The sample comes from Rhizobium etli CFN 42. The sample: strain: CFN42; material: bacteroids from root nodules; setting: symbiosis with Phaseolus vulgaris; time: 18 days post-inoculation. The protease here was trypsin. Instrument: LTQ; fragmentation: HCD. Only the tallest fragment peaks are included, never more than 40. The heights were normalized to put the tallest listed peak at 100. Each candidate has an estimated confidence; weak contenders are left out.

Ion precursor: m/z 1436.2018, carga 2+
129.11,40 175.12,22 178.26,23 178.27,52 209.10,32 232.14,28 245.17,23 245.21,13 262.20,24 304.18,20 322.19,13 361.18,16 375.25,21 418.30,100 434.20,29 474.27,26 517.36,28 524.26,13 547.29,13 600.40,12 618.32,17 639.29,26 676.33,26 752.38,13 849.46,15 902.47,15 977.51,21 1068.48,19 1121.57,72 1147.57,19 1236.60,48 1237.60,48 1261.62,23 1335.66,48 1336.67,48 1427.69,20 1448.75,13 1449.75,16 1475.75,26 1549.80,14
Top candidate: HALW(+15.99)DLNSDSGAITLNSSAGNLAIGSDR
Estimated probability: 90%
Modified residues: oxidation on W4
Theoretical neutral mass: 2870.3795 Da
Error: +3.3 ppm
Intensity explained: 29%
Bonds covered: 14 of 27
Protein match: Hypothetical conserved protein (RHE_PA00136, Q2K2M2)
Protein positions: 39-66
Organism: Rhizobium etli
Peak labels: 209.10 = b2, 434.20 = y4, 1475.75 = y15, 639.29 = b5, 1261.62 = y13, 175.12 = y1, 304.18 = b3-H2O, 1427.69 = prec-NH3(2+), 1147.57 = y12, 1068.48 = b9, 618.32 = y6, 902.47 = y9, 322.19 = b3, 547.29 = y5, 524.26 = b4, 752.38 = b6